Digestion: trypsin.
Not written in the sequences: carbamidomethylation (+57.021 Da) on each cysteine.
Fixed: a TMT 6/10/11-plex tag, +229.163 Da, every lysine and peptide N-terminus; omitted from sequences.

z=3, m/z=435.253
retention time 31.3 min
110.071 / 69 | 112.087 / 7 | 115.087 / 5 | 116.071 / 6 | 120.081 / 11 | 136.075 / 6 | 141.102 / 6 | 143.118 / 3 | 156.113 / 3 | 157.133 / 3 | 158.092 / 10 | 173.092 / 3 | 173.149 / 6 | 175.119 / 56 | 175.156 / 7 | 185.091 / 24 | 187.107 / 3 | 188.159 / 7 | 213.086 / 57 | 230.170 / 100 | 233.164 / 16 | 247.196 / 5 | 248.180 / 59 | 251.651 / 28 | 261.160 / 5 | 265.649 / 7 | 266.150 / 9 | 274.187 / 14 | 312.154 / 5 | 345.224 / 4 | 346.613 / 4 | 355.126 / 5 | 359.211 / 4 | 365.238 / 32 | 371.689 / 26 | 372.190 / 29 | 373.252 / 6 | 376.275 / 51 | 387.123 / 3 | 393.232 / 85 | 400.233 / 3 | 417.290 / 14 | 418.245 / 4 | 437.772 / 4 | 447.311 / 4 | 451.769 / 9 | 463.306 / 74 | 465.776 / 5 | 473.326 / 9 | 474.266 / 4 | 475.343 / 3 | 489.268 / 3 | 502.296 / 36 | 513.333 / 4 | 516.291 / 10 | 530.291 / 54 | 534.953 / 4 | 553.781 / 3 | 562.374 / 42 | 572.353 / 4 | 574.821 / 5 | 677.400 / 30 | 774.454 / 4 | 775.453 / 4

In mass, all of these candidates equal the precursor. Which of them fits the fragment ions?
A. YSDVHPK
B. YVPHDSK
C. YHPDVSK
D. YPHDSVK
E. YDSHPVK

Result: C, YHPDVSK. For the b and y ions, the match counts are 3 for A, 3 for B, 9 for C, 6 for D and 3 for E.

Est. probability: 0.99
Ion assignments:
  376.275 y1 +K
  463.306 y2 +S
  562.374 y3 +V
  677.400 y4 +D
  774.454 y5 +P
  393.232 b1 +Y
  530.291 b2 +H
  265.649 b2++
  371.689 b4++ +PD
  365.238 a1
  502.296 a2
  185.091 internal PD-CO
  187.107 internal VS
  213.086 internal PD
  312.154 internal PDV
  110.071 imm H
  136.075 imm Y
  230.170 intact tag